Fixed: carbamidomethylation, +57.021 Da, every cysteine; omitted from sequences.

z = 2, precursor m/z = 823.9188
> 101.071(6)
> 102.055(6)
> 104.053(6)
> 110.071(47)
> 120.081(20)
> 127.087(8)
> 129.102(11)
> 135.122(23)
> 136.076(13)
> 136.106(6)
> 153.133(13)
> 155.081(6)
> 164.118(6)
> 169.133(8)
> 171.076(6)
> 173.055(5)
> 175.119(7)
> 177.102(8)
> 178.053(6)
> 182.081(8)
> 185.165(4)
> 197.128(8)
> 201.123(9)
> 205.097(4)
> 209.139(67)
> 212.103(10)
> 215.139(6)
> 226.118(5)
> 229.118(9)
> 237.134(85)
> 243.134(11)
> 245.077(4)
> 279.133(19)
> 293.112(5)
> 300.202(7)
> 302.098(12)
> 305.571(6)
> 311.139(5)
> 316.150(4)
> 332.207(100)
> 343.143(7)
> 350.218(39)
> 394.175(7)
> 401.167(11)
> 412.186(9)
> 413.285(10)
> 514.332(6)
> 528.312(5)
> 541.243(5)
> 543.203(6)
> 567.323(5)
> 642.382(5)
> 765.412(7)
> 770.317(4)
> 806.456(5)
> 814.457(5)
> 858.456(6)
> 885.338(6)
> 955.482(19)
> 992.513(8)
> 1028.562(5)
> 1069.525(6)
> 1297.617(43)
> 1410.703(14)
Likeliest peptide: HVIPMNPNTDDLFK[Label:13C(6)] (near certain, 99%)
Mass error: +0.1 ppm
Bonds covered: 8 of 13
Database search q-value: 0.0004
Labelled peaks:
  332.207 b3-18
  237.134 b2
  209.139 a2
  110.071 Imm-H
  1297.617 y11
  350.218 b3
  135.122 y1-18
  120.081 Imm-F
  955.482 y8
  1410.703 y12
  153.133 y1
  212.103 NP internal
  413.285 y3
  229.118 DL internal
  201.123 DL-28 internal
  300.202 y2
  343.143 PMN internal
  136.106 y1-17
  543.203 PNTDD internal
  104.053 Imm-M
  1069.525 y9
  528.312 y4

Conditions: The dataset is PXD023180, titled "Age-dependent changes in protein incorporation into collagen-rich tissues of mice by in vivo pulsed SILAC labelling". The sample was sourced from Mus musculus. The sample: treatment: pulsed SILAC heavy lysine diet. Proteolysis: trypsin. The fragmentation method was HCD.